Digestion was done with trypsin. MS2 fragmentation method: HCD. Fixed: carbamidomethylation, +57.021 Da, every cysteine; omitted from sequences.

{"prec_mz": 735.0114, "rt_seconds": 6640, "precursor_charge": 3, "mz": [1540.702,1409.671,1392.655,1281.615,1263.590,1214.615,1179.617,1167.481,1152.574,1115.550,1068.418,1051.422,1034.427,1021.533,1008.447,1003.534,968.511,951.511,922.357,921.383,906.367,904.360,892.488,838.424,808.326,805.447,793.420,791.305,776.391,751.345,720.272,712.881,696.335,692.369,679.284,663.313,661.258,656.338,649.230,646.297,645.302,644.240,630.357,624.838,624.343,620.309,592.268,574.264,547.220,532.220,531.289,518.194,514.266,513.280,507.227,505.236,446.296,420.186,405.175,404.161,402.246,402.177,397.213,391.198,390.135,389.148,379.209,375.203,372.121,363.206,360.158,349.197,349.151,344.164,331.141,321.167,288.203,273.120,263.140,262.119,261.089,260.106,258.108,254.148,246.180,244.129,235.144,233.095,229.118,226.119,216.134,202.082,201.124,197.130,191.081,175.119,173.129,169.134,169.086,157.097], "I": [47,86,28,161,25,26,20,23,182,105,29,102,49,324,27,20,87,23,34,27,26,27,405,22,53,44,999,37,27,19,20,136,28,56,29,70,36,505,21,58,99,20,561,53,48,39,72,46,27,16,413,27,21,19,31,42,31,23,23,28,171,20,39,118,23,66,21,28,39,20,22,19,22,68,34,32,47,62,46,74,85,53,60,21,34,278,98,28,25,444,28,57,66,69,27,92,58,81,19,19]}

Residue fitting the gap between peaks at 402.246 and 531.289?
It works out to 129.043, which fits glutamate (E) (residue mass 129.043).

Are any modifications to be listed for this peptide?
Yes, the peptide carries carbamylation on the N-terminus.

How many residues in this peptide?
18 residues.

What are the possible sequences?
(+43.01)-SIFNSAMQEMEVYVENIR (0.99)

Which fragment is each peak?
175.119	y1
288.203	y2
402.246	y3
531.289	y4
630.357	y5
793.420	y6
397.213	y6²⁺
892.488	y7
1021.533	y8
1152.574	y9
1281.615	y10
1409.671	y11
1540.702	y12
244.129	b2
391.198	b3
505.236	b4
592.268	b5
663.313	b6
513.280	y4-H2O
514.266	y4-NH3
776.391	y6-NH3
1392.655	y11-NH3
696.335	y11-H2O²⁺
226.119	b2-H2O
574.264	b5-H2O
645.302	b6-H2O
1034.427	b9-NH3
216.134	a2
363.206	a3
201.124	int EV-CO
202.082	int NS
229.118	int EV
233.095	int EM-CO
235.144	int VY-CO
258.108	int QE
260.106	int MQ
261.089	int EM
262.119	int FN
263.140	int VY
273.120	int NSA
331.141	int AMQ
349.151	int FNS
360.158	int MEV
372.121	int EME-H2O
375.203	int IFN
389.148	int MQE
390.135	int EME
404.161	int NSAM
420.186	int FNSA
518.194	int QEME

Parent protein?
MYND-type zinc finger-containing chromatin reader ZMYND8 (ZMYND8, Q9ULU4), residues 337 to 354.

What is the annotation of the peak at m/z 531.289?
m/z 531.289 is due to y4, that is, the last 4 residues (ENIR), charge 1+.